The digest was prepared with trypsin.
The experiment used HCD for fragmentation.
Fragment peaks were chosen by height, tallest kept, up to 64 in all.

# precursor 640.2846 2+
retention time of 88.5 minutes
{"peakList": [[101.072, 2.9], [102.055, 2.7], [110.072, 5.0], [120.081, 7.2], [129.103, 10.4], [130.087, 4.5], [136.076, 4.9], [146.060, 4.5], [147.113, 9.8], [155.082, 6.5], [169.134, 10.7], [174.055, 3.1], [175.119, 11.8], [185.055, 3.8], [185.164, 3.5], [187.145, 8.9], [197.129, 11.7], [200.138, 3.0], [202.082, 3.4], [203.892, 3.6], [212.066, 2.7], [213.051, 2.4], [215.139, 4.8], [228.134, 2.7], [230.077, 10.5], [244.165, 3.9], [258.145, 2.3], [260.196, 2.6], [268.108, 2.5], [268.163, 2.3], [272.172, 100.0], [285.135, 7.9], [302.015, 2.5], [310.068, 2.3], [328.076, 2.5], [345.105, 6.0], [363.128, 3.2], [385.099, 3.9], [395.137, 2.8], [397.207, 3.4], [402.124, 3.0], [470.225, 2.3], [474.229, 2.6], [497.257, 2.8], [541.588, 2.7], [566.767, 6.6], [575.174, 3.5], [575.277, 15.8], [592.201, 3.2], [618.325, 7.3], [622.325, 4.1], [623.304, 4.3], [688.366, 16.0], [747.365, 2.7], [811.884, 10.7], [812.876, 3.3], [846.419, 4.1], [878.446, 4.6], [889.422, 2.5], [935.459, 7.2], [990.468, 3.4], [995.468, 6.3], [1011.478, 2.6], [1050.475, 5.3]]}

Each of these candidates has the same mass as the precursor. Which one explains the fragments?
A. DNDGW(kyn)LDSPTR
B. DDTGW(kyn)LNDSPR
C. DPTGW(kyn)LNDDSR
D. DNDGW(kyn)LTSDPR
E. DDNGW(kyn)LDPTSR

DNDGW(kyn)LTSDPR, labeled D.

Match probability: 0.90
Labelled peaks: y2 272.172, y6 688.366, y5 575.277, y1 175.119, int(LT-H2O) 197.129, b2 230.077, int(LT-CO) 187.145, y8 935.459, b3 345.105, y9 1050.475, int(LT) 215.139, y7 878.446, b4-NH3 385.099, b5-NH3 575.174, a2 202.082, int(DGW(kyn)) 363.128, b5 592.201, b4 402.124, b2-H2O 212.066, y4 474.229, b3-NH3 328.076, b2-NH3 213.051